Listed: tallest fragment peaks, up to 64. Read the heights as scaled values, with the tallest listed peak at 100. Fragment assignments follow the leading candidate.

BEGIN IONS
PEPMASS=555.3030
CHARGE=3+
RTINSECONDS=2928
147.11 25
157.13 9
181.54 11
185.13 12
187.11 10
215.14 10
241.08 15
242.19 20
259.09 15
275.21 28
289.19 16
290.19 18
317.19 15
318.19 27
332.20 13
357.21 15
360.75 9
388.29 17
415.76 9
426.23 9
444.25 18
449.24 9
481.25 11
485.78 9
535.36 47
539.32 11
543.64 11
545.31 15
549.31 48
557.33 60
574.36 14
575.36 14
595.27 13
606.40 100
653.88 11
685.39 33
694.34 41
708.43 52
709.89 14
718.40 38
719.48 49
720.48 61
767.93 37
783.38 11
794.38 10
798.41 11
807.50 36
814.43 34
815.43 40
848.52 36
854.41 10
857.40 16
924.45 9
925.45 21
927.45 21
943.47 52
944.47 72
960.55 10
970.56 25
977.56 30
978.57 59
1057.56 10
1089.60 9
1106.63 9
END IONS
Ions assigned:
- y1, 147.11
- y2-H2O, 242.19
- a3, 317.19
- y7++, 485.78
- b5, 595.27
- b6, 694.34
- y5, 708.43
- y6, 807.50
- b7, 857.40
- y7, 970.56
Best candidate: KESYSVYVYK[Carboxymethyl]VLK
Reliability: 0.40

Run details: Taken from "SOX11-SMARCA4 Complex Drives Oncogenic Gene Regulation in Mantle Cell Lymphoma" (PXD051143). In terms of species, the sample is from Homo sapiens. Recorded for this sample: strain: JVM2; material: nuclear protein extract; genotype: BioID2 only (control); treatment: doxycycline 0.1 ug/mL and biotin 50 uM; time: 24 h; extract: streptavidin pull-down of biotinylated proteins. The sample was digested using trypsin. The mass spectrometer used was Orbitrap Fusion Lumos, with HCD as the fragmentation method.